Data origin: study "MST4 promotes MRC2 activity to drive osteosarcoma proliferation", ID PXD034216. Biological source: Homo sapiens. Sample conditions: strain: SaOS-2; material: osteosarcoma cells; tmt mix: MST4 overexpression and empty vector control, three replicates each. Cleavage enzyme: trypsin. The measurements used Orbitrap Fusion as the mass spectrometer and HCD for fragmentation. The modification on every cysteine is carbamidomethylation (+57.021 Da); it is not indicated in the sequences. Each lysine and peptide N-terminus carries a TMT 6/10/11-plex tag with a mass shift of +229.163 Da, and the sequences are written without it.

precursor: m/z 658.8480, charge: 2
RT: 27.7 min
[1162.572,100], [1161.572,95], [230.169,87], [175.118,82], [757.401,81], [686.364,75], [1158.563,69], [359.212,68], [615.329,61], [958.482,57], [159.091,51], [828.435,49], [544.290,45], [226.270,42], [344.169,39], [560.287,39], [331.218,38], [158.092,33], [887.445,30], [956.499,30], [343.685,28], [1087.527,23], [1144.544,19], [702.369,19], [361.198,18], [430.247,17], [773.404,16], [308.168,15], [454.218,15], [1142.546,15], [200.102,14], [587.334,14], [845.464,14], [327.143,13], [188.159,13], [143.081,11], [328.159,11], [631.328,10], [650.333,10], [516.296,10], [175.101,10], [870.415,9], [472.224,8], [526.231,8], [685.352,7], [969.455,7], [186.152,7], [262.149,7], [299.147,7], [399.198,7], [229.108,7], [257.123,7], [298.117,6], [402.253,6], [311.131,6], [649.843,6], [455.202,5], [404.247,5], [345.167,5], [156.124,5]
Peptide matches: {"EANAAAAQWR": "99%"}
Modifications: only the fixed ones
Molecular formula: C54[13C]4H90N17[15N]O17
Theoretical neutral mass: 1315.6836 Da
Cleavages seen: 9 of 9
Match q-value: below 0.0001
Protein's organism: Homo sapiens
Neutral mass: 1315.681 Da
Residues the ladder does not order: none
Fragment ions: int. AA (143.081); y1-NH3 (158.092); imm. W (159.091); y1 (175.118); int. AQ (200.102); intact tag (230.169); int. ANA (257.123); int. ANAA (328.159); a1 (331.218); y2-NH3 (344.169); b1 (359.212); y2 (361.198); a2 (402.253); b2 (430.247); y3-NH3 (472.224); a3 (516.296); b3 (544.290); y4 (560.287); a4 (587.334); b4 (615.329); y5 (631.328); precursor-H2O 2+ (649.843); precursor-NH3 2+ (650.333); b5 (686.364); y6 (702.369); b6 (757.401); y7 (773.404); b7 (828.435); y8-NH3 (870.415); y8 (887.445); b8 (956.499); y9 (958.482)